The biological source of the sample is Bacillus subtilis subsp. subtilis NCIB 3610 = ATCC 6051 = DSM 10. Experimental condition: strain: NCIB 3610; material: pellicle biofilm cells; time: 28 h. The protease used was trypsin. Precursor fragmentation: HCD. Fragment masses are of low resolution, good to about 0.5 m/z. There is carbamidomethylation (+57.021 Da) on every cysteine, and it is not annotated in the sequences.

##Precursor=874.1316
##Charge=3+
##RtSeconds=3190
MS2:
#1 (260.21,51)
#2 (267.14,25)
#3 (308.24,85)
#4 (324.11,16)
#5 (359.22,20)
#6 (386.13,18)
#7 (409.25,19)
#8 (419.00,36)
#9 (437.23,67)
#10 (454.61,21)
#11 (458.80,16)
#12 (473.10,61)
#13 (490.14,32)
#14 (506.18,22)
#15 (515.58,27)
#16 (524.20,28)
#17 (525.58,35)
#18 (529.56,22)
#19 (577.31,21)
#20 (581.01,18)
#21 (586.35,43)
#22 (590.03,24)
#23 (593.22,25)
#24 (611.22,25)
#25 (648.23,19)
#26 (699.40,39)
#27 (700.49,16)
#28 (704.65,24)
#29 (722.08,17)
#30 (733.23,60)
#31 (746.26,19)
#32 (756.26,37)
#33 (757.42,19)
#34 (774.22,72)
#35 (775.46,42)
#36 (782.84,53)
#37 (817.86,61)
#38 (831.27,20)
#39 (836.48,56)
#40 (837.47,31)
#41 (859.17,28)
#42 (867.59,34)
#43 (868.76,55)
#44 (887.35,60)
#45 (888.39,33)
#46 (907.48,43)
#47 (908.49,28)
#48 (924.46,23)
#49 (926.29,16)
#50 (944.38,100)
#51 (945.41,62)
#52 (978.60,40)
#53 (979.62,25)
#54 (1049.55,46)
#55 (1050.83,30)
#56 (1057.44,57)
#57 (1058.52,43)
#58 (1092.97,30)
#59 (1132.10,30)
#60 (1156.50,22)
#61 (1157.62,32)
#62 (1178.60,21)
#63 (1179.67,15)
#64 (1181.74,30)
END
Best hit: LGHESSYIGIVGNDEAAAHLLNVLK
Chance of being right: 99%
Modified residues: none
Calculated mass: 2619.3657 Da
Precursor error: +2.8 ppm
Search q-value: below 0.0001
Source protein: Fructosamine kinase FrlD (frlD, O32153)
Observed mass: 2619.373 Da
Stretches of unproven order: L1-H3, N13-D14, L24-K25
Assignments: 944.38 -> b9, 308.24 -> b3, 774.22 -> b7, 437.23 -> b4, 945.41 -> b9 13C, 473.10 -> y4, 887.35 -> b8, 733.23 -> y14^2, 1057.44 -> b10, 836.48 -> y7, 782.84 -> y15^2, 260.21 -> y2, 1049.55 -> y10, 907.48 -> y8, 1058.52 -> b10 13C, 586.35 -> y5, 978.60 -> y9, 699.40 -> y6, 756.26 -> b7-18, 867.59 -> y17^2, 888.39 -> b8 13C, 837.47 -> y7 13C, 1092.97 -> y21^2, 908.49 -> y8 13C, 524.20 -> b5, 593.22 -> b6-18, 611.22 -> b6, 979.62 -> y9 13C, 590.03 -> y11^2, 704.65 -> y13^2, 924.46 -> y18^2, 506.18 -> b5-18, 1156.50 -> b11, 1178.60 -> y11, 359.22 -> y3, 757.42 -> b7-18 13C, 746.26 -> a7, 722.08 -> b14^2, 926.29 -> b9-18, 700.49 -> y6 13C, 1179.67 -> y11 13C